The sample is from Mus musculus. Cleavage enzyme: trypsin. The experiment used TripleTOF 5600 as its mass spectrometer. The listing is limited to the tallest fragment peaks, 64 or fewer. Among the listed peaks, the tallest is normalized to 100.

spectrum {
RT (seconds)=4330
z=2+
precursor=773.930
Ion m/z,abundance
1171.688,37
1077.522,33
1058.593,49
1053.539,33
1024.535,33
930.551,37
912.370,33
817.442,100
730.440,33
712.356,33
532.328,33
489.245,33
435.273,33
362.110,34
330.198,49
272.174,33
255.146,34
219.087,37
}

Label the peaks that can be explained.
255.146 [y2-NH3] | 272.174 [y2] | 532.328 [y4] | 817.442 [y7] | 930.551 [y8] | 1058.593 [y9] | 1171.688 [y10]

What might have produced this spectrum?
EFVIQIADVFLPR
Conf.: secure

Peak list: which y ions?
y2, y4, y7, y8, y9 and y10.

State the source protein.
Butyrophilin-like protein 9 (Btnl9, Q8BJE2), residues 239 to 251.